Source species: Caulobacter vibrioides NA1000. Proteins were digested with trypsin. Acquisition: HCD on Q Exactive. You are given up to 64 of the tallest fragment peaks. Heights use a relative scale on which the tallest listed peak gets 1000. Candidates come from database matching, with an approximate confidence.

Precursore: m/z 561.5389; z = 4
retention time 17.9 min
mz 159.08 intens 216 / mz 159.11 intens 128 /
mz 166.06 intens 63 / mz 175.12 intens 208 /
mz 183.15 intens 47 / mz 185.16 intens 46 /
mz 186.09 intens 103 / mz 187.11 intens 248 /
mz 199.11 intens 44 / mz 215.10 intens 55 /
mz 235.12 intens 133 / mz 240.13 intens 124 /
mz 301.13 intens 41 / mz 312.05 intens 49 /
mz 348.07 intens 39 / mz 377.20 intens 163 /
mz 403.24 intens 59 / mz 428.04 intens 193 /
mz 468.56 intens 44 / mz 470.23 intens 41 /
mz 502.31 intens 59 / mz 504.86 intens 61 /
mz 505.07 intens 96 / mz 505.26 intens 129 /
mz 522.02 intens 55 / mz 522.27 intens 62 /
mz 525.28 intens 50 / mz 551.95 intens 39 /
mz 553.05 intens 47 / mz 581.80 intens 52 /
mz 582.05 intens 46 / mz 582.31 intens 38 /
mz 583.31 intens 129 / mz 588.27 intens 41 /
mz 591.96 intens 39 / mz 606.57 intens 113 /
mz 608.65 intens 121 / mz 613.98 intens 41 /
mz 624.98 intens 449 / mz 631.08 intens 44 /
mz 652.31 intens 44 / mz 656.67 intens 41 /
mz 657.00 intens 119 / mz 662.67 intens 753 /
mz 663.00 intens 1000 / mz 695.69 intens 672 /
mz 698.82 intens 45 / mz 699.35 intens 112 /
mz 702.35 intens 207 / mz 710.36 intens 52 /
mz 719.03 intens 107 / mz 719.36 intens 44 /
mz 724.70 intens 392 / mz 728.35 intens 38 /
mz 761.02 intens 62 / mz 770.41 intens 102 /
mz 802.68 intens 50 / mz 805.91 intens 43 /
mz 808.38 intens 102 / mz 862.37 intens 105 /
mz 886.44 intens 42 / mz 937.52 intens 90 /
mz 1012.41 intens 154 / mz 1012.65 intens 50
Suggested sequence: ASVITRPDWARKPSGEDMAR, probability 99%
Mods: none
Theoretical neutral mass: 2242.1277 Da
Intensity explained: 63%
Bond coverage: 10 of 19
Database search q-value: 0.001
Species: Caulobacter vibrioides
Order taken from the database: P7-D8, W9-K12, P13-D17, M18-A19
Peak labels: 663.00 is y17+++ 13C | 662.67 is y17+++ | 695.69 is y18+++ | 624.98 is y16+++ | 724.70 is y19+++ | 187.11 is internal-SV | 159.08 is b2 | 175.12 is y1 | 702.35 is y12++ | 377.20 is y3 | 505.26 is b9-NH3++ | 159.11 is internal-SV-CO | 240.13 is b3-H2O | 862.37 is y8 | 808.38 is y14++ | 522.27 is y18++++ 13C | 522.02 is y18++++ | 468.56 is y12+++ | 886.44 is y15++ | 470.23 is internal-TRPD